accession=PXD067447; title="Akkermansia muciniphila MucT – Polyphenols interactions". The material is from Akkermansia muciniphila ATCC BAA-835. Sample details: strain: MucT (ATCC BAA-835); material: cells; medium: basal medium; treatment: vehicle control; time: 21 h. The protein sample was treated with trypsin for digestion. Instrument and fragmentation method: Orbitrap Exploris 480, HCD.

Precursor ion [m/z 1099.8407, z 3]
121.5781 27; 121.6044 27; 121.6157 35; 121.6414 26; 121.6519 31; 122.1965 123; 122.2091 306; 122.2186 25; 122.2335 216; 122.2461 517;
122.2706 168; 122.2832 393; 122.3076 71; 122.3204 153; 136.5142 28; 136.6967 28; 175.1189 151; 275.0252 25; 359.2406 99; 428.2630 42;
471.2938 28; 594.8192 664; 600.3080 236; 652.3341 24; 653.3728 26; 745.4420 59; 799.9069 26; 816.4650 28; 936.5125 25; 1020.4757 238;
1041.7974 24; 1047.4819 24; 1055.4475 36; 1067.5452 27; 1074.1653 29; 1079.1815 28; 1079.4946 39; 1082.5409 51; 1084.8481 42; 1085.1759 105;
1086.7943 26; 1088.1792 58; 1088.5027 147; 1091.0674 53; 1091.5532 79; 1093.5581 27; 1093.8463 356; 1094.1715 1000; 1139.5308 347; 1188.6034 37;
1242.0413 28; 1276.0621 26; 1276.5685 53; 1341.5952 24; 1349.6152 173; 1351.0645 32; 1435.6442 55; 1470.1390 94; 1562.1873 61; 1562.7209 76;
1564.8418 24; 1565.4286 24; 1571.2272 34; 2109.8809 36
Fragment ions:
175.1189	y1
359.2406	y3
816.4650	y8
594.8192	y11^2
652.3341	y12^2
799.9069	y15^2
1139.5308	y21^2
1276.0621	y24^2
1349.6152	y25^2
1435.6442	y27^2
428.2630	b4
600.3080	b6
1020.4757	b10
2109.8809	b20
1055.4475	b20^2
1470.1390	b28^2
1562.1873	b30^2
1093.8463	p-H2O^3
1094.1715	p-NH3^3
1276.5685	y24^2+i
Peptide call: GTIRGDFGTDSMMNICHASDSRESAAVELAR
Conf.: probable, 90%
Other contenders: none close
Mods: none | Formula: C133H217N43O49S3 | Monoisotopic mass: 3296.4972 Da | Error: +0.9 ppm | Share of listed intensity explained: 53% | Precursor neutral mass: 3296.500 Da